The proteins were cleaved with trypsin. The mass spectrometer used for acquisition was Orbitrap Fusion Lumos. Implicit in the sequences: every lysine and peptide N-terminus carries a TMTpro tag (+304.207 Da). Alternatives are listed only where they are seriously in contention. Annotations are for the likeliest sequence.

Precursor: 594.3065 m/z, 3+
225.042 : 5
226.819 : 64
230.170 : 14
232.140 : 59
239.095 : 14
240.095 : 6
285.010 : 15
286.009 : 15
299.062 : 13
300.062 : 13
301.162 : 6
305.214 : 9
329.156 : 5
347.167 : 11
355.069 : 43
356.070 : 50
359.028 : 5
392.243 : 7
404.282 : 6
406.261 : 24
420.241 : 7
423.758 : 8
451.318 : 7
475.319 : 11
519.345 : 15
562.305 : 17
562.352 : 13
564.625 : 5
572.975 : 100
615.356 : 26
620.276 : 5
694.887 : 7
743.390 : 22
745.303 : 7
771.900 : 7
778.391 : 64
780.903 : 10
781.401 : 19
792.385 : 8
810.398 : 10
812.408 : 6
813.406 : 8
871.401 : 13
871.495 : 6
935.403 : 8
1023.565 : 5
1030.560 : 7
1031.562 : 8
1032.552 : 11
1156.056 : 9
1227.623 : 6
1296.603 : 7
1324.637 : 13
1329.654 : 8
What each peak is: 232.140 (y2); 347.167 (y3); 620.276 (y5); 935.403 (y8); 404.282 (b1); 475.319 (b2); 562.352 (b3); 423.758 (b5^2); 329.156 (y3-H2O); 871.401 (y8-CH4SO); 572.975 (parent-CH4SO^3); 305.214 (cleaved tag)
Best hit: VASQRPAM[Oxidation]WSN[Deamidated]GR, probability 70%
Neutral mass: 1779.898 Da